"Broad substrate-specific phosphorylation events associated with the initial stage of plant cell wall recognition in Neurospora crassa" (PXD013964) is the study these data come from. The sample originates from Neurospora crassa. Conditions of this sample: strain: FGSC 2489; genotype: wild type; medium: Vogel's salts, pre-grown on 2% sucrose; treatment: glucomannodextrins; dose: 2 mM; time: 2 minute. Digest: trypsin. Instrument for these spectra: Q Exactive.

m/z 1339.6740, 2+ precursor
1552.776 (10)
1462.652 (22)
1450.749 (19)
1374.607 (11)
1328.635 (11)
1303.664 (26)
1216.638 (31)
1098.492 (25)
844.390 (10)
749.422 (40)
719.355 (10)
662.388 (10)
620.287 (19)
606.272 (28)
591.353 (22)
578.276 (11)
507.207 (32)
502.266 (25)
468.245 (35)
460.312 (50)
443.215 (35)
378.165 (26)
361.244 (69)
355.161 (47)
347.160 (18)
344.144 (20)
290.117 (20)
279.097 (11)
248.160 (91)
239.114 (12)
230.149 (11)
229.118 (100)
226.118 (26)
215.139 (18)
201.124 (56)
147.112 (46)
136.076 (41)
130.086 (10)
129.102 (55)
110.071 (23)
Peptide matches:
1) VEVDYLN(+0.98)GVHTFSPQEISAMVLTK (more likely than not)
2) VEVDYLNGVHTFSPQEISAMVLTK picked at isotope +1 (less likely)
Deamidation and a 13C precursor both add about 1 Da.
Interpreted peaks, assuming the first:
b2	229.118
y2	248.160
y3	361.244
a2	201.124
y1-H2O	129.102
y4	460.312
internal PQE	355.161
y1	147.112
Y immonium	136.076
y7	749.422
internal PQEI	468.245
b4	443.215
internal EVDY	507.207
b5	606.272
internal VDY	378.165
internal PQ	226.118
H immonium	110.071
y5	591.353
internal SAM	290.117
internal EVD	344.144
y13	1450.749
internal LT	215.139
internal HT	239.114
internal DY	279.097
y2-H2O	230.149
a5	578.276
y6	662.388
y1-NH3	130.086
b6	719.355
b15(2+)	844.390